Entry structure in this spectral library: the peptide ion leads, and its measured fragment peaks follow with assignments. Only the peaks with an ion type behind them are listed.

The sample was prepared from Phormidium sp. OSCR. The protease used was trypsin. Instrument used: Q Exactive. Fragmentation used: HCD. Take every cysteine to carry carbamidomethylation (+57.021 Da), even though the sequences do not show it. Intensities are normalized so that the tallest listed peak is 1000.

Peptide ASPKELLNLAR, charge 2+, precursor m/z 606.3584
#1 84.04: I = 77 [imm. E-H2O]
#2 84.08: I = 1000 [imm. K-NH3]
#3 86.10: I = 296 [imm. L/I]
#4 101.11: I = 97 [imm. K]
#5 102.06: I = 54 [imm. E]
#6 158.09: I = 26 [y1-NH3]
#7 175.12: I = 315 [y1]
#8 473.28: I = 120 [y4]
#9 513.26: I = 45 [b5]
#10 586.37: I = 177 [y5]
#11 597.35: I = 277 [precursor-H2O(2+)]
#12 597.85: I = 203 [precursor-NH3(2+)]
#13 626.35: I = 20 [b6]
#14 699.45: I = 158 [y6]
#15 828.49: I = 56 [y7]
ID confidence: 99%

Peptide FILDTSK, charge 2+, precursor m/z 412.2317
#1 60.05: I = 21 [imm. S]
#2 74.06: I = 16 [imm. T]
#3 84.08: I = 65 [imm. K-NH3]
#4 86.10: I = 685 [imm. L/I]
#5 120.08: I = 1000 [imm. F]
#6 129.10: I = 111 [y1-H2O]
#7 130.09: I = 97 [y1-NH3]
#8 147.11: I = 152 [y1]
#9 216.13: I = 28 [y2-H2O]
#10 229.12: I = 18 [int(LD)]
#11 233.16: I = 717 [a2]
#12 234.14: I = 108 [y2]
#13 261.16: I = 86 [b2]
#14 312.16: I = 19 [int(LDT-H2O)]
#15 317.18: I = 23 [y3-H2O]
#16 330.17: I = 19 [int(LDT)]
#17 335.19: I = 153 [y3]
#18 450.22: I = 67 [y4]
#19 545.30: I = 17 [y5-H2O]
#20 563.31: I = 260 [y5]
ID confidence: 98%

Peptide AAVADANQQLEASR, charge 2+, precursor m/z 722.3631
#1 115.09: I = 128 [a2]
#2 143.08: I = 462 [b2]
#3 143.12: I = 160 [int(AV-CO)]
#4 171.11: I = 154 [int(AV)]
#5 175.12: I = 225 [y1]
#6 242.15: I = 1000 [b3]
#7 262.15: I = 226 [y2]
#8 286.14: I = 213 [int(VAD)]
#9 313.19: I = 135 [b4]
#10 333.19: I = 481 [y3]
#11 428.22: I = 146 [b5]
#12 462.23: I = 613 [y4]
#13 575.31: I = 530 [y5]
#14 703.37: I = 527 [y6]
#15 831.43: I = 450 [y7]
#16 945.47: I = 631 [y8]
#17 1016.51: I = 533 [y9]
#18 1131.53: I = 980 [y10]
#19 1202.58: I = 739 [y11]
ID confidence: 99%

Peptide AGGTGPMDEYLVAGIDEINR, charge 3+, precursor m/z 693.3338
#1 143.12: I = 222 [int(VA-CO)]
#2 158.09: I = 66 [a3]
#3 159.08: I = 86 [int(GT)]
#4 171.11: I = 104 [int(VA)]
#5 175.12: I = 350 [y1]
#6 201.12: I = 172 [int(ID-CO)]
#7 215.14: I = 125 [int(EI-CO)]
#8 228.13: I = 100 [int(IN)]
#9 229.12: I = 81 [int(ID)]
#10 242.15: I = 67 [int(AGI)]
#11 243.13: I = 103 [int(EI)]
#12 272.13: I = 58 [y2-NH3]
#13 286.14: I = 73 [int(GID)]
#14 289.16: I = 118 [y2]
#15 402.25: I = 145 [y3]
#16 531.29: I = 450 [y4]
#17 629.29: I = 68 [y5-NH3]
#18 646.32: I = 811 [y5]
#19 759.40: I = 201 [y6]
#20 798.31: I = 98 [b9-H2O]
#21 816.42: I = 1000 [y7]
#22 887.46: I = 741 [y8]
#23 961.37: I = 229 [b10-H2O]
#24 979.37: I = 182 [b10]
#25 986.53: I = 209 [y9]
#26 1074.46: I = 282 [b11-H2O]
#27 1092.46: I = 213 [b11]
#28 1173.54: I = 77 [b12-H2O]
ID confidence: 99%